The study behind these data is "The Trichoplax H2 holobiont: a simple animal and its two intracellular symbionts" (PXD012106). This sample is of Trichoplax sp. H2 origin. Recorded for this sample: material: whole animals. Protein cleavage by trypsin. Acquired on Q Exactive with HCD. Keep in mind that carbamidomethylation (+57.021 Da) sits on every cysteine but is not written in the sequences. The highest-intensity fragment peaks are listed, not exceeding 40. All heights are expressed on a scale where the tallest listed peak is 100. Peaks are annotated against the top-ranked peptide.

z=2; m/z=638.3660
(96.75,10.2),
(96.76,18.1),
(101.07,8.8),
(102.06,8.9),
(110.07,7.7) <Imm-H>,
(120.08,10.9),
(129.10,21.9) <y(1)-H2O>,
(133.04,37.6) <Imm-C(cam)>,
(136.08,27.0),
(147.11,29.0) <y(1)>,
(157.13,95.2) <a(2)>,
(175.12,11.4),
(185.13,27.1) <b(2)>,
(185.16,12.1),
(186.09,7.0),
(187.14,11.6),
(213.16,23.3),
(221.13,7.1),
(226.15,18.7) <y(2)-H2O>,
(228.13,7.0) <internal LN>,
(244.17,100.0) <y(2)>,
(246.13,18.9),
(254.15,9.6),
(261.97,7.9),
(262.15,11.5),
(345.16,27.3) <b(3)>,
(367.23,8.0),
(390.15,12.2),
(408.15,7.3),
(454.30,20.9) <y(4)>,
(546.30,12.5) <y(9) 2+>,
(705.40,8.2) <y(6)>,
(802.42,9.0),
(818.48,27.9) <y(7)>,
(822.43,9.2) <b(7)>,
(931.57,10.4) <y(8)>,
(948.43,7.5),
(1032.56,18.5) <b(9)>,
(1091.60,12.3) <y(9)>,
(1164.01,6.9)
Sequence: AICLLNHPIPK, near certain, 99%
Formula: C58H98N16O14S | Mass error: +0.4 ppm | Share of listed intensity explained: 66% | Bond coverage: 7 of 10 | Protein match: Rab GDP dissociation inhibitor (TRIADDRAFT_35792, B3RUT3) | Measured neutral mass: 1274.717 Da | Order not shown by the fragments: A1-I2, N6-H7, P8-I9